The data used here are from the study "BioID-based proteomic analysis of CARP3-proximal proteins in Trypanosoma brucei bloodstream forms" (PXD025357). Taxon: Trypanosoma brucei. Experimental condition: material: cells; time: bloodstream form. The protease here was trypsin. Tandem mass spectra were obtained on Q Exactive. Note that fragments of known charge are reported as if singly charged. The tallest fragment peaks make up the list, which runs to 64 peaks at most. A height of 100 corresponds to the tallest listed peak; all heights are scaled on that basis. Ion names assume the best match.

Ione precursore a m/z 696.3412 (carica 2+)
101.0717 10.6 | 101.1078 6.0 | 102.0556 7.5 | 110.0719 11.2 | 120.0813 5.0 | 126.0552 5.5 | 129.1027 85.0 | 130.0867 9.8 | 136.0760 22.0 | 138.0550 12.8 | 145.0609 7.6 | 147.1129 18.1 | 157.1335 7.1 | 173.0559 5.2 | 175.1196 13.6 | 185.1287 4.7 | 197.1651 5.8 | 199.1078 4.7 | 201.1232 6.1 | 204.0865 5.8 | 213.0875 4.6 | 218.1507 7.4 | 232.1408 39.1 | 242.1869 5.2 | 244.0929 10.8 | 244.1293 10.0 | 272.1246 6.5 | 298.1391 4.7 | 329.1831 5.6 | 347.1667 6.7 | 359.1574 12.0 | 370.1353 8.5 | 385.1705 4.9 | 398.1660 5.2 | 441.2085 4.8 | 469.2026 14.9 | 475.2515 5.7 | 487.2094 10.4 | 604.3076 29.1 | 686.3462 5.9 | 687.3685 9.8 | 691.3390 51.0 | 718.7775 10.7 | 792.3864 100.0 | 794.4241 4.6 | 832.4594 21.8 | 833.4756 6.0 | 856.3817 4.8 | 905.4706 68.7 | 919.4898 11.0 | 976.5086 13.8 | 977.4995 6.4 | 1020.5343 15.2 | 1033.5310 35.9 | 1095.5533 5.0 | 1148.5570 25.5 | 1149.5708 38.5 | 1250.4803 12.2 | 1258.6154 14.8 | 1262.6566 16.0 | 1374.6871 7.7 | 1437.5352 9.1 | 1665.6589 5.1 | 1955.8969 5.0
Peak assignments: 145.0609 b2 | 157.1335 AL-CO internal | 173.0559 DG internal | 175.1196 y1 | 185.1287 AL internal | 201.1232 TV internal | 232.1408 y2 | 244.0929 DGA internal | 244.1293 b3 | 272.1246 GVD internal | 347.1667 y3 | 359.1574 b4 | 398.1660 b5-H2O | 469.2026 b6-H2O | 604.3076 y6 | 691.3390 y7 | 792.3864 y8 | 905.4706 y9 | 976.5086 y10 | 1033.5310 y11 | 1148.5570 y12
Candidates, best first:
#1 SGVDGALTSGTVDGR [99%]
Precursor mass error: -0.7 ppm
Explained intensity: 50%
Bond coverage: 11 of 14
Source protein: Uncharacterized protein (Tb09.211.1270, Q38E28)
Order taken from the database: S1-G2, G10-V12